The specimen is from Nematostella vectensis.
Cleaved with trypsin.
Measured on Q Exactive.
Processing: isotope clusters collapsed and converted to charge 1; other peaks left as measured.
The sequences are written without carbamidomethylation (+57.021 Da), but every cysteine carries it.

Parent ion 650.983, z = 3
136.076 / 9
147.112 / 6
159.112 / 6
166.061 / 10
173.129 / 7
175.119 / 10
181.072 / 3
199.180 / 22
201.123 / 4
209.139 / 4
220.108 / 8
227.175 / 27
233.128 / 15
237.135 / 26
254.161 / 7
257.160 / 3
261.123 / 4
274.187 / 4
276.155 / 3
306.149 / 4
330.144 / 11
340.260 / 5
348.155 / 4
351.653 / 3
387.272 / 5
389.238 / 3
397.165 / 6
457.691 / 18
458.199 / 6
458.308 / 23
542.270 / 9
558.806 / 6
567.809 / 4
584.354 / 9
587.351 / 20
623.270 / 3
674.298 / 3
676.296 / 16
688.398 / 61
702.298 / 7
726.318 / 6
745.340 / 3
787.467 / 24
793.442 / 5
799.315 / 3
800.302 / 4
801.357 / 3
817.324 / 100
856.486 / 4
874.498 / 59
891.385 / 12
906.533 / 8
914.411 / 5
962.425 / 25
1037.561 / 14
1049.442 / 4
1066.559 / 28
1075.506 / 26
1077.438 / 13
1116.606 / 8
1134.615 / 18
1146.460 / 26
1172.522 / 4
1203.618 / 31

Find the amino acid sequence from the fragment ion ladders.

At charge 3+, a precursor m/z of 650.983 gives a neutral mass of 1949.927 Da.

From the C-terminus, the y series, with water plus one proton (19.018) as its origin:
y1 175.119: +156.101 = R
y2 274.187: +99.068 = V
y3 387.272: +113.085 = L/I
y4 458.308: +71.036 = A
y5 587.351: +129.043 = E
y6 688.398: +101.047 = T
y7 787.467: +99.069 = V
y8 874.498: +87.031 = S
y9 1037.561: +163.063 = Y
y10 1134.615: +97.054 = P
Taking the last y ion from MH+ leaves 816.32 = an unresolved gap

b series from the N-terminal end, starting value H+ (1.007):
b2 254.161: +253.154 = a gap, perhaps P + R
b(n) 542.270: +288.109 = a gap, perhaps C(+57.02) + K, or C(+57.02) + Q
b(n) 702.298: +160.028 = C(+57.02)
b(n) 817.324: +115.026 = D
b(n) 1077.438: +260.114 = a gap, perhaps L/I + M(+15.99), or P + Y

Result: {253.154}{288.109}CDPYSVTEALVR, incomplete where a mass is shown. L = Leu or Ile.

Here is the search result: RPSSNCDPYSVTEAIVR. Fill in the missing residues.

253.154 = RP (calculated 253.154)
288.109 = SSN (calculated 288.107)
Its calculated mass is 1949.927 Da, and the precursor gives 1949.927.

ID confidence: very high, 99%
Peak labels: 136.076 [imm(Y)], 173.129 [int VT-CO], 175.119 [y1], 201.123 [int VT], 233.128 [int PY-CO], 237.135 [b2-NH3], 254.161 [b2], 257.160 [y2-NH3], 261.123 [int PY], 274.187 [y2], 330.144 [int PYS-H2O], 348.155 [int PYS], 351.653 [b6^2+], 387.272 [y3], 457.691 [b8^2+], 458.308 [y4], 542.270 [b5], 558.806 [y10-H2O^2+], 567.809 [y10^2+], 587.351 [y5], 623.270 [b11-H2O^2+], 688.398 [y6], 702.298 [b6], 787.467 [y7], 799.315 [b7-H2O], 800.302 [b7-NH3], 817.324 [b7], 856.486 [y8-H2O], 874.498 [y8], 1037.561 [y9], 1049.442 [a9], 1077.438 [b9], 1116.606 [y10-H2O], 1134.615 [y10], 1146.460 [b10-H2O]